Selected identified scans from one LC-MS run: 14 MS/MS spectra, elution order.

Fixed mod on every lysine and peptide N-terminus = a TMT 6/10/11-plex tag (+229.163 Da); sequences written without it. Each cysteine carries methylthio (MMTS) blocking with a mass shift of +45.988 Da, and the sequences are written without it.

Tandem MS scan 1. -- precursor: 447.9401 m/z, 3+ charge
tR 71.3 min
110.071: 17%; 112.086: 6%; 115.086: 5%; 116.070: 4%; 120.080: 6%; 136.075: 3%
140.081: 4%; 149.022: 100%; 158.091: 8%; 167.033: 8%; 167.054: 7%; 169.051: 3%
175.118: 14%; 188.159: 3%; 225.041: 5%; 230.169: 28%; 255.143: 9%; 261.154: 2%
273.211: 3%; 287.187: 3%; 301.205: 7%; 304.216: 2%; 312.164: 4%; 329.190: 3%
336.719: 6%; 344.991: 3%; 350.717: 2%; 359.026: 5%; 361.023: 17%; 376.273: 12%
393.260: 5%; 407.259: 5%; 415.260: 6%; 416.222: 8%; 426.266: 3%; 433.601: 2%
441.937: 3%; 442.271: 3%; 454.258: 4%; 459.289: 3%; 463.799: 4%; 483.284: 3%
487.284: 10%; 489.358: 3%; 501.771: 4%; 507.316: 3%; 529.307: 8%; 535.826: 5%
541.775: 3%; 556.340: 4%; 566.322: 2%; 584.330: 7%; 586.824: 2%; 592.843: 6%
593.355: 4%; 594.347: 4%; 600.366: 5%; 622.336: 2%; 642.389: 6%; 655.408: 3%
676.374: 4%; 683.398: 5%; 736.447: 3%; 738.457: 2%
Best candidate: GRGTVLLSGPR
Estimated confidence: almost certain, 99%
Fragment annotation:
175.12  y(1)
329.19  y(3)
416.22  y(4)
529.31  y(5)
642.39  y(6)
287.19  b(1)
350.72  b(5)++
407.26  b(6)++
463.80  b(7)++
507.32  b(8)++
535.83  b(9)++
158.09  y(1)-NH3
255.14  y(2)-NH3
312.16  y(3)-NH3
426.27  b(2)-NH3
483.28  b(3)-NH3
584.33  b(4)-NH3
683.40  b(5)-NH3
441.94  precursor-H2O+++
112.09  immonium R-NH3
230.17  tag ion
442.27  precursor-H2O+++ iso1

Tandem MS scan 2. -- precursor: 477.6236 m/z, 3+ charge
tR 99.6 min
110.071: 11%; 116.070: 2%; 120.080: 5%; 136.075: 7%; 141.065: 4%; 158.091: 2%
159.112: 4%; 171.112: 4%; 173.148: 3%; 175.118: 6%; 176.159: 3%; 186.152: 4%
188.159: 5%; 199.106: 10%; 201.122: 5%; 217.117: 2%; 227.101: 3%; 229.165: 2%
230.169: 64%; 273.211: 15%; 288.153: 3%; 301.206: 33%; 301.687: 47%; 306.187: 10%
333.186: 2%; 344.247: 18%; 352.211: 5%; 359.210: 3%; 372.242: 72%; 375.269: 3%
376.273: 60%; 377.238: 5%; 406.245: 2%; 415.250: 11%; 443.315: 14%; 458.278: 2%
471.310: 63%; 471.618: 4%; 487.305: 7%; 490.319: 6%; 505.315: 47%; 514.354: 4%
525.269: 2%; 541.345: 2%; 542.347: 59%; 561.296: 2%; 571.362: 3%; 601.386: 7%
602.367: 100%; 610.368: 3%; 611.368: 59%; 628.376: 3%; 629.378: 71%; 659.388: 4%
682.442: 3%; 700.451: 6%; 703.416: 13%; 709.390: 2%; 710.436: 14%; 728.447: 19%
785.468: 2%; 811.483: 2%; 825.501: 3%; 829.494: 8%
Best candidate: AAVASVTPEK
Estimated confidence: almost certain, 99%
Fragment annotation:
376.27  y(1)
505.32  y(2)
602.37  y(3)
301.69  y(3)++
703.42  y(4)
352.21  y(4)++
301.21  b(1)
372.24  b(2)
471.31  b(3)
542.35  b(4)
629.38  b(5)
728.45  b(6)
829.49  b(7)
487.31  y(2)-H2O
611.37  b(5)-H2O
710.44  b(6)-H2O
811.48  b(7)-H2O
273.21  a(1)
344.25  a(2)
443.32  a(3)
514.35  a(4)
601.39  a(5)
700.45  a(6)
471.62  precursor-H2O+++
171.11  int(AV)
199.11  int(TP)
201.12  int(VT)
227.10  int(PE)
288.15  int(SVT)
230.17  tag ion

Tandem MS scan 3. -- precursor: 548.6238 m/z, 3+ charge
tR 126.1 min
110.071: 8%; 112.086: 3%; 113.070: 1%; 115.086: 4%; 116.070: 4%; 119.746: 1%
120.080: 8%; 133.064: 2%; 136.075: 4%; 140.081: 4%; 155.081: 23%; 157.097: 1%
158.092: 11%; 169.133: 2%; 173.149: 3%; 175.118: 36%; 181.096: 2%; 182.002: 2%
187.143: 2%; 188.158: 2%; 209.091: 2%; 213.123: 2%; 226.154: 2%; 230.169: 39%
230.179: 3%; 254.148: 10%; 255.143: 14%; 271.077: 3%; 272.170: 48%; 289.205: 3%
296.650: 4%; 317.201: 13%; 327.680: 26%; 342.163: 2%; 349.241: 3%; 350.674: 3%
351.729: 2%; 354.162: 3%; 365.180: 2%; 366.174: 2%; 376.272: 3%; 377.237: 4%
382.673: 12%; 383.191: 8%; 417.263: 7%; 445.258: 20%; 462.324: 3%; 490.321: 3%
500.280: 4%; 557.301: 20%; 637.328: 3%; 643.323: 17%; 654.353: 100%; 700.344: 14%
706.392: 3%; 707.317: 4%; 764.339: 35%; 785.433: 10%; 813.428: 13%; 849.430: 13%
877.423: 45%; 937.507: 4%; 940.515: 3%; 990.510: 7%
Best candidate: SQM[Oxidation]DGLIPGVEPR
Estimated confidence: almost certain, 99%
Fragment annotation:
175.12  y(1)
272.17  y(2)
500.28  y(4)
557.30  y(5)
654.35  y(6)
327.68  y(6)++
317.20  b(1)
445.26  b(2)
707.32  b(4)
764.34  b(5)
877.42  b(6)
990.51  b(7)
158.09  y(1)-NH3
255.14  y(2)-NH3
637.33  y(6)-NH3
643.32  b(4)-CH4SO
700.34  b(5)-CH4SO
813.43  b(6)-CH4SO
289.21  a(1)
417.26  a(2)
849.43  a(6)
155.08  int(PG)
157.10  int(GV)
254.15  int(PGV)
383.19  int(PGVE)
112.09  immonium R-NH3
230.17  tag ion

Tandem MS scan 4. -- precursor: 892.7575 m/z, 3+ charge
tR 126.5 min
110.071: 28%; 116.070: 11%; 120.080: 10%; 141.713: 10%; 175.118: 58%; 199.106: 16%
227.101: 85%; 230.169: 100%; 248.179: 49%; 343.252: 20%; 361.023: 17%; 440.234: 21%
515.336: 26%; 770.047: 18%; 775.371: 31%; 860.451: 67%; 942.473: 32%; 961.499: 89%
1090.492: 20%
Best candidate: ITATEDTPEVEGDM[Oxidation]PELYHQR
Estimated confidence: highly likely, 90%
Fragment annotation:
175.12  y(1)
440.23  y(3)
942.47  y(7)
343.25  b(1)
515.34  b(3)
860.45  b(6)
961.50  b(7)
199.11  int(TP)
227.10  int(PE)
110.07  immonium H
230.17  tag ion

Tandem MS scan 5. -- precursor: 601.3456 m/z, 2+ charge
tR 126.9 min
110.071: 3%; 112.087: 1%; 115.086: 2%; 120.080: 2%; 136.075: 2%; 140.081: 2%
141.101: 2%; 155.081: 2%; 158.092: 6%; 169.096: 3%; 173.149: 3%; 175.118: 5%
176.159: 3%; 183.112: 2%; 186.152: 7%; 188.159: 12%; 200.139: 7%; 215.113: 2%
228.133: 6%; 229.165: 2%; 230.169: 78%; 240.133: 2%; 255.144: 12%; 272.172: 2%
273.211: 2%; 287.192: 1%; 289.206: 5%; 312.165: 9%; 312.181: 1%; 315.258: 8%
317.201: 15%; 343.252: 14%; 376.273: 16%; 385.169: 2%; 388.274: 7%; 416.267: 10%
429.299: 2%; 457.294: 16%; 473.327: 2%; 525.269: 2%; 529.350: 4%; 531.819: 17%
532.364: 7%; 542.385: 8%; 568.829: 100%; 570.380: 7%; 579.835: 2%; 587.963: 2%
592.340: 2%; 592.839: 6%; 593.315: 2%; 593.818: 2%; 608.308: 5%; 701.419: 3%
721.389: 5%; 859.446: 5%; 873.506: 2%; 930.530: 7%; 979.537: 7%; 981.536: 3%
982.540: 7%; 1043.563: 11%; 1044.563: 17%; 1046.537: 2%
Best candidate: LNIMTAGPR
Estimated confidence: almost certain, 99%
Fragment annotation:
175.12  y(1)
272.17  y(2)
859.45  y(8)
343.25  b(1)
457.29  b(2)
570.38  b(3)
701.42  b(4)
873.51  b(6)
930.53  b(7)
158.09  y(1)-NH3
255.14  y(2)-NH3
312.17  y(3)-NH3
315.26  a(1)
429.30  a(2)
542.39  a(3)
592.34  precursor-H2O++
592.84  precursor-NH3++
112.09  immonium R-NH3
230.17  tag ion

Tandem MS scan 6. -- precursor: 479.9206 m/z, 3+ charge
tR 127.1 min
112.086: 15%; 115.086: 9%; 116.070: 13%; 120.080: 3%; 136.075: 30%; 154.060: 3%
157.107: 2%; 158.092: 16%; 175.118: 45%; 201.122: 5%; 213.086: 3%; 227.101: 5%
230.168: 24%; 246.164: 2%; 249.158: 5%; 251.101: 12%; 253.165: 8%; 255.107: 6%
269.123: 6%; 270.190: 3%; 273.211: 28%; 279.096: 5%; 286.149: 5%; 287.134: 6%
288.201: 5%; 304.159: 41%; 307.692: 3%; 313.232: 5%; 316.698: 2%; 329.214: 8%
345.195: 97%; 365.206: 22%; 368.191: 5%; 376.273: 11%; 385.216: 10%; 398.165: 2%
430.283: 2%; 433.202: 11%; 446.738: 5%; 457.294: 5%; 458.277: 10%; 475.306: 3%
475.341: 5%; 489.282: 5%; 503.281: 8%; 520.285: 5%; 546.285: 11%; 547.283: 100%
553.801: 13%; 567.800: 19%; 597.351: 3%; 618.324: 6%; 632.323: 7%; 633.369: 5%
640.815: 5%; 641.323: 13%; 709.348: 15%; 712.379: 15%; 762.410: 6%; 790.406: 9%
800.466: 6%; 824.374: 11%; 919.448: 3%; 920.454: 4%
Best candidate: DIRDYLEER
Estimated confidence: almost certain, 99%
Fragment annotation:
175.12  y(1)
304.16  y(2)
433.20  y(3)
546.29  y(4)
709.35  y(5)
824.37  y(6)
547.28  y(8)++
345.20  b(1)
458.28  b(2)
307.69  b(3)++
365.21  b(4)++
446.74  b(5)++
503.28  b(6)++
567.80  b(7)++
632.32  b(8)++
157.11  y(1)-H2O
158.09  y(1)-NH3
286.15  y(2)-H2O
287.13  y(2)-NH3
597.35  b(3)-NH3
712.38  b(4)-NH3
430.28  a(2)
251.10  int(DY-CO)
270.19  int(IR)
279.10  int(DY)
385.22  int(IRD)
112.09  immonium R-NH3
136.08  immonium Y
230.17  tag ion

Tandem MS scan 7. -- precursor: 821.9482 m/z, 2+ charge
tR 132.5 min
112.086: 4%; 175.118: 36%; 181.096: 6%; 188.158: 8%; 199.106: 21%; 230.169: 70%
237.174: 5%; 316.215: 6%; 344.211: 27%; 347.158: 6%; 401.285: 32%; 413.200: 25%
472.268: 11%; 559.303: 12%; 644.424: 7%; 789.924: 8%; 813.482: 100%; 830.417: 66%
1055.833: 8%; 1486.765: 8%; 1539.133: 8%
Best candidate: NQSVGDPTVDLIR
Estimated confidence: almost certain, 99%
Fragment annotation:
175.12  y(1)
401.29  y(3)
813.48  y(7)
344.21  b(1)
472.27  b(2)
559.30  b(3)
830.42  b(6)
316.22  a(1)
181.10  int(PT-H2O)
199.11  int(PT)
413.20  int(DPTV)
112.09  immonium R-NH3
230.17  tag ion

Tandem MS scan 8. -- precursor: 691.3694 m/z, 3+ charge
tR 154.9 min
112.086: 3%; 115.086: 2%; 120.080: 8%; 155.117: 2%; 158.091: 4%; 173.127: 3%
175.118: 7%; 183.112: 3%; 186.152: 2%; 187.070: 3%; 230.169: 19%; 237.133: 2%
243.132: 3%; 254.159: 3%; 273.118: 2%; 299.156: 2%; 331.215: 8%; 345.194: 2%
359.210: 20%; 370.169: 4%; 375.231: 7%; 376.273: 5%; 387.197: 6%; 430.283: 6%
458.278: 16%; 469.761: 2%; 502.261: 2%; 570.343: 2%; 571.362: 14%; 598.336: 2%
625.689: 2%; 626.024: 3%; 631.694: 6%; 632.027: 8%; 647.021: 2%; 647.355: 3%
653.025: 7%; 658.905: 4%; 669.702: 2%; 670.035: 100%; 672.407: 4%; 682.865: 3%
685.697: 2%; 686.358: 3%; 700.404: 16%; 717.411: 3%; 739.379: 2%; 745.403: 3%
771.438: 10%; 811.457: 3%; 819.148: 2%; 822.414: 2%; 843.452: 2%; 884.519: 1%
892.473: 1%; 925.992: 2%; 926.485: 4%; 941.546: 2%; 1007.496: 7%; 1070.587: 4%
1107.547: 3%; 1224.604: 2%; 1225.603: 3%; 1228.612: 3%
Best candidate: EVLEALGEVM[Oxidation]VNRPRD
Estimated confidence: almost certain, 99%
Fragment annotation:
387.20  y(3)
359.21  b(1)
458.28  b(2)
571.36  b(3)
700.40  b(4)
771.44  b(5)
884.52  b(6)
941.55  b(7)
1070.59  b(8)
843.45  b(13)++
273.12  y(2)-NH3
370.17  y(3)-NH3
739.38  y(6)-NH3
331.22  a(1)
430.28  a(2)
672.41  a(4)
670.04  precursor-CH4SO+++
685.70  precursor-NH3+++
112.09  immonium R-NH3
230.17  tag ion

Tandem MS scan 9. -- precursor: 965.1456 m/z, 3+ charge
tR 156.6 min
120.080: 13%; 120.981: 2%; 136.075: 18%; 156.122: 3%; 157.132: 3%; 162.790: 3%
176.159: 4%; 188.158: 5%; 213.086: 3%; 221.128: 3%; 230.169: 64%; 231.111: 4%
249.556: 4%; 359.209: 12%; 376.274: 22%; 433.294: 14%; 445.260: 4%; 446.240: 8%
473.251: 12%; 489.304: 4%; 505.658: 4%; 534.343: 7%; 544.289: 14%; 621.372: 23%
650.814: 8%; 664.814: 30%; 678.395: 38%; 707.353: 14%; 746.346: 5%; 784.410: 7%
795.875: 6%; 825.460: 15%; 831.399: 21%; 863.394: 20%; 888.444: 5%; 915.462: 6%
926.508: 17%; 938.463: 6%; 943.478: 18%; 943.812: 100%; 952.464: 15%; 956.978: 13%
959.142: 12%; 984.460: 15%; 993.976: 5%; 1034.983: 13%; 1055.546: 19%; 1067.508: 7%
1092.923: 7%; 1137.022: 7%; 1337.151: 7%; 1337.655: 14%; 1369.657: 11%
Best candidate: GGEATRM[Oxidation]EEGEVYAIETFGSTGK
Estimated confidence: almost certain, 99%
Fragment annotation:
376.27  y(1)
433.29  y(2)
534.34  y(3)
621.37  y(4)
678.40  y(5)
825.46  y(6)
926.51  y(7)
1055.55  y(8)
473.25  b(3)
544.29  b(4)
746.35  b(12)++
863.39  b(14)++
984.46  b(16)++
1034.98  b(17)++
1137.02  b(19)++
784.41  b(6)-NH3
445.26  a(3)
943.81  precursor-CH4SO+++
959.14  precursor-H2O+++
120.08  immonium F
136.08  immonium Y
230.17  tag ion

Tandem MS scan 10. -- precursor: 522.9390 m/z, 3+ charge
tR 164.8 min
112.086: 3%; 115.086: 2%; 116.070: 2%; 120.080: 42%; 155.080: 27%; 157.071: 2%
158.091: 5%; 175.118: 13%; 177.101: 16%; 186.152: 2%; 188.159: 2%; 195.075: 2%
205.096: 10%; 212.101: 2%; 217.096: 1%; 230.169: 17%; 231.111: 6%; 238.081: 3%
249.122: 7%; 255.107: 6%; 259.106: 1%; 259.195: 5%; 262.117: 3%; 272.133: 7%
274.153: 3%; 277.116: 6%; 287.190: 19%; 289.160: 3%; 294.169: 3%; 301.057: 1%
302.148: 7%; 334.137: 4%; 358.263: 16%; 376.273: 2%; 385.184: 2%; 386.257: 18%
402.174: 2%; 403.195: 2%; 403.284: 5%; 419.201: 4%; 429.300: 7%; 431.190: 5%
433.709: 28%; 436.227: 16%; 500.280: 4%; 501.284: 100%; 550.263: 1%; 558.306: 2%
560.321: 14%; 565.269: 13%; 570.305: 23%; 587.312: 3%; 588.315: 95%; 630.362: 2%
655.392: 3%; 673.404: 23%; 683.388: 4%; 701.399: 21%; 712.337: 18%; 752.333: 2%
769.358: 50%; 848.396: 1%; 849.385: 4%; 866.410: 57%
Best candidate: GVDSIPGFEFNR
Estimated confidence: almost certain, 99%
Fragment annotation:
175.12  y(1)
289.16  y(2)
436.23  y(3)
565.27  y(4)
712.34  y(5)
769.36  y(6)
385.18  y(6)++
866.41  y(7)
433.71  y(7)++
287.19  b(1)
386.26  b(2)
501.28  b(3)
588.32  b(4)
701.40  b(5)
158.09  y(1)-NH3
272.13  y(2)-NH3
419.20  y(3)-NH3
752.33  y(6)-NH3
848.40  y(7)-H2O
849.39  y(7)-NH3
570.31  b(4)-H2O
683.39  b(5)-H2O
259.20  a(1)
358.26  a(2)
560.32  a(4)
673.40  a(5)
155.08  int(PG)
177.10  int(GF-CO)
205.10  int(GF)
249.12  int(FE-CO)
259.11  int(FE-H2O)
262.12  int(FN)
277.12  int(FE)
302.15  int(PGF)
334.14  int(GFE)
431.19  int(PGFE)
112.09  immonium R-NH3
120.08  immonium F
230.17  tag ion

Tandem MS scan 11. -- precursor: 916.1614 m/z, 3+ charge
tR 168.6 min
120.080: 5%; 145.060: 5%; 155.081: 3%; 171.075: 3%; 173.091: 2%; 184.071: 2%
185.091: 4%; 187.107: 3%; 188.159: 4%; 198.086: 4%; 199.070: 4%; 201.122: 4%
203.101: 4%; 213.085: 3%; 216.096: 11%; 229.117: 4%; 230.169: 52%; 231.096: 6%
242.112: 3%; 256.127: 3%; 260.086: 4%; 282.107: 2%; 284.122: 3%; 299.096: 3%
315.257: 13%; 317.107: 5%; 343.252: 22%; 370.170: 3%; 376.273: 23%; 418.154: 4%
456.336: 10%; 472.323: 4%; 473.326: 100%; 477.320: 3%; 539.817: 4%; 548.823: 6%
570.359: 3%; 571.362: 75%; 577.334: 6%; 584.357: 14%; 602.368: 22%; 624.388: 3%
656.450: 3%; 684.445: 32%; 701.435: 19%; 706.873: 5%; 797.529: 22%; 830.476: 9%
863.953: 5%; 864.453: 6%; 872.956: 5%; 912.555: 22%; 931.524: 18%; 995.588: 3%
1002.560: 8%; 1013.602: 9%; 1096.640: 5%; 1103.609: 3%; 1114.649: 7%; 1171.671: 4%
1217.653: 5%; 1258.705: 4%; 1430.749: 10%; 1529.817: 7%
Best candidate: IIDIIDTTGSGDVNTATEVEPK
Estimated confidence: almost certain, 99%
Fragment annotation:
376.27  y(1)
473.33  y(2)
602.37  y(3)
701.44  y(4)
830.48  y(5)
931.52  y(6)
1002.56  y(7)
1103.61  y(8)
1217.65  y(9)
343.25  b(1)
456.34  b(2)
571.36  b(3)
684.45  b(4)
797.53  b(5)
912.56  b(6)
1013.60  b(7)
1114.65  b(8)
1171.67  b(9)
1258.71  b(10)
1430.75  b(12)
1529.82  b(13)
584.36  y(3)-H2O
995.59  b(7)-H2O
1096.64  b(8)-H2O
315.26  a(1)
656.45  a(4)
145.06  int(GS)
155.08  int(TA-H2O)
173.09  int(TA)
185.09  int(TT-H2O)
198.09  int(NT-H2O)
201.12  int(ID-CO)
203.10  int(TT)
213.09  int(TE-H2O)
216.10  int(NT)
229.12  int(ID)
231.10  int(TE)
260.09  int(SGD)
317.11  int(GSGD)
230.17  tag ion

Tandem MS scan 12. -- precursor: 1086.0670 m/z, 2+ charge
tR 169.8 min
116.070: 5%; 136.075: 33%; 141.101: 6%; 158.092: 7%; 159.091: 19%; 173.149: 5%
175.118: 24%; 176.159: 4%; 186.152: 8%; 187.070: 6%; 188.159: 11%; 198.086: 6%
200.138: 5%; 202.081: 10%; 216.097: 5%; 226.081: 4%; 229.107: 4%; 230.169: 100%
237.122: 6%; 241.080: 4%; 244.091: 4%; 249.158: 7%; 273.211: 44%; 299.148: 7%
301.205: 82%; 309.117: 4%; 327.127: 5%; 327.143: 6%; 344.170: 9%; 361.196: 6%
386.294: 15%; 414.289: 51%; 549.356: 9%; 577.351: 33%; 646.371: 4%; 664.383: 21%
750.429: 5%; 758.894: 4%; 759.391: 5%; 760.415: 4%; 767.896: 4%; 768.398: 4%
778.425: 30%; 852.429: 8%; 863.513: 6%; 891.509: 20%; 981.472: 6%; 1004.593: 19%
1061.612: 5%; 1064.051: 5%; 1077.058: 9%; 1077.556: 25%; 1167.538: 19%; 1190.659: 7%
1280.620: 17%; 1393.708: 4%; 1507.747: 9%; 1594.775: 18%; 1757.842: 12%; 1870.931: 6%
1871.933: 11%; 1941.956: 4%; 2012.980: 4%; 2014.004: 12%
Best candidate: ALYSNILGEENTYLWR
Estimated confidence: almost certain, 99%
Fragment annotation:
175.12  y(1)
361.20  y(2)
852.43  y(6)
981.47  y(7)
1167.54  y(9)
1280.62  y(10)
1393.71  y(11)
1507.75  y(12)
1594.78  y(13)
1757.84  y(14)
1870.93  y(15)
301.21  b(1)
414.29  b(2)
577.35  b(3)
664.38  b(4)
778.43  b(5)
891.51  b(6)
1004.59  b(7)
1061.61  b(8)
1190.66  b(9)
158.09  y(1)-NH3
344.17  y(2)-NH3
646.37  b(4)-H2O
760.42  b(5)-H2O
273.21  a(1)
386.29  a(2)
549.36  a(3)
750.43  a(5)
863.51  a(6)
1077.06  precursor-H2O++
1077.56  precursor-NH3++
187.07  int(GE)
198.09  int(NT-H2O)
202.08  int(SN)
216.10  int(NT)
226.08  int(EN-H2O)
244.09  int(EN)
136.08  immonium Y
159.09  immonium W
230.17  tag ion
1871.93  y(15) iso1

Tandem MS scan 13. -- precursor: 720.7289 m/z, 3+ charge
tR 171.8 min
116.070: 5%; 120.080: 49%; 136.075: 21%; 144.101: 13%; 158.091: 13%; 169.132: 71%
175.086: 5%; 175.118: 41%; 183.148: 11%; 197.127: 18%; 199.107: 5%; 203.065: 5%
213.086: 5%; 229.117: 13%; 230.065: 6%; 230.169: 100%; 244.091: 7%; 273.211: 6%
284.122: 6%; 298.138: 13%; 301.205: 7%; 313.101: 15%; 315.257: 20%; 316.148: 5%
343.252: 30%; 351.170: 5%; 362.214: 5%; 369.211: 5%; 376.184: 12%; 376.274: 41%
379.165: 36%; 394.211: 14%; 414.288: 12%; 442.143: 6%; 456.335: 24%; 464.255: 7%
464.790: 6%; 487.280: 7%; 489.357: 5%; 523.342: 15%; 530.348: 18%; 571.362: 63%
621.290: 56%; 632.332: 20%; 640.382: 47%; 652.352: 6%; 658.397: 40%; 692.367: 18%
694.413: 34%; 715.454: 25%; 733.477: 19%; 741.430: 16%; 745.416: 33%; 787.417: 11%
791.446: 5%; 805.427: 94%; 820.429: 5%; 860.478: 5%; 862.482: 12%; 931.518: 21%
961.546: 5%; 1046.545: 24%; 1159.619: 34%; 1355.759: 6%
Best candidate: ILDSM[Oxidation]PVLDSVLNETLR
Estimated confidence: almost certain, 99%
Fragment annotation:
175.12  y(1)
632.33  y(5)
745.42  y(6)
931.52  y(8)
1046.55  y(9)
1159.62  y(10)
343.25  b(1)
456.34  b(2)
571.36  b(3)
658.40  b(4)
805.43  b(5)
158.09  y(1)-NH3
640.38  b(4)-H2O
741.43  b(5)-CH4SO
787.42  b(5)-H2O
315.26  a(1)
298.14  int(LDS-H2O)
316.15  int(LDS)
230.17  tag ion
Looks chimeric with: TVFDVAVDELSLNPGK, 3+, precursor 721.40. Ions: y(1) 376.27, y(3) 530.35, b(5) 791.45, b(6) 862.48, b(7) 961.55

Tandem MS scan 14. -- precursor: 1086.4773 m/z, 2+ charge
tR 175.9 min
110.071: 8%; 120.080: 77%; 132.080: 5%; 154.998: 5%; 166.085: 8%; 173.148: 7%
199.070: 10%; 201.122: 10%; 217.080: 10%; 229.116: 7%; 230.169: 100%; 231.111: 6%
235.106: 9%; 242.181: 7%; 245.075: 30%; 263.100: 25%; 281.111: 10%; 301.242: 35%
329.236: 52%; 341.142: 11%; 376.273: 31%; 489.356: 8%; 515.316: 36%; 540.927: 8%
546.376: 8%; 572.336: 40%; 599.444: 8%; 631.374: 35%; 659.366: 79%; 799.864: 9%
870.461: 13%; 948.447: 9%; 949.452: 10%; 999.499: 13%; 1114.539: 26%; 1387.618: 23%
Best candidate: VWGSPGGEDTGDLDEFDF
Estimated confidence: almost certain, 99%
Fragment annotation:
166.09  y(1)
281.11  y(2)
329.24  b(1)
515.32  b(2)
572.34  b(3)
659.37  b(4)
870.46  b(7)
999.50  b(8)
1114.54  b(9)
1387.62  b(12)
263.10  y(2)-H2O
301.24  a(1)
631.37  a(4)
199.07  int(DT-H2O)
201.12  int(DL-CO)
217.08  int(DT)
229.12  int(DL)
245.08  int(ED)
341.14  int(PGGE)
120.08  immonium F
230.17  tag ion

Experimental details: Species listed for the study: Mus musculus and Rattus norvegicus. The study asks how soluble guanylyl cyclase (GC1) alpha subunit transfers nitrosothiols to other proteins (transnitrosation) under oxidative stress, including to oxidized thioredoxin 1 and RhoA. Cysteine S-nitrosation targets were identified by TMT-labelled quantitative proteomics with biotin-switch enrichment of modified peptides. Cleavage enzyme: trypsin. Analysis was carried out on Q Exactive HF.